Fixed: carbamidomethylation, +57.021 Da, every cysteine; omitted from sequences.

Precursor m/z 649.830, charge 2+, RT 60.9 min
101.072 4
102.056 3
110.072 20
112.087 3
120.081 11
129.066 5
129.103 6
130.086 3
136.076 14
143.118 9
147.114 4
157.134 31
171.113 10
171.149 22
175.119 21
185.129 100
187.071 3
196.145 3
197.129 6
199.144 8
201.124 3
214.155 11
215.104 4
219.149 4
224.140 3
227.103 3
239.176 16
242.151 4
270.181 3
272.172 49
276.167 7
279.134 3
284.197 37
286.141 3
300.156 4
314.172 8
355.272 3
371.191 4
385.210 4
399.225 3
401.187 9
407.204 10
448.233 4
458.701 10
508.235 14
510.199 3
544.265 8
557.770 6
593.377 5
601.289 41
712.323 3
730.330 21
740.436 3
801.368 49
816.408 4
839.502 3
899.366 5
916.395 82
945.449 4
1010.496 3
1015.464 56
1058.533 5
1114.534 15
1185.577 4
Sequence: LAVVDAEGHMTR
How sure: 99%
Next best: none found
Modifications: none | Calculated mass: 1297.6449 Da | Measured neutral mass: 1297.645 Da | Termini: one end was not made by the enzyme
Fragment ions:
mz,ion
175.119,y1
276.167,y2
407.204,y3
544.265,y4
601.289,y5
730.330,y6
801.368,y7
401.187,y7^2+
916.395,y8
458.701,y8^2+
1015.464,y9
508.235,y9^2+
1114.534,y10
557.770,y10^2+
1185.577,y11
185.129,b2
284.197,b3
712.323,y6-H2O
899.366,y8-NH3
157.134,a2
143.118,int AV-CO
171.113,int AV
171.149,int VV-CO
187.071,int DA
199.144,int VV
215.104,int VD
270.181,int AVV
286.141,int VDA
314.172,int VVD
385.210,int AVVD
102.056,imm. E
110.072,imm. H
112.087,imm. R-NH3

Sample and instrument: The proteins were cleaved with trypsin. Measured on Q Exactive HF (HCD).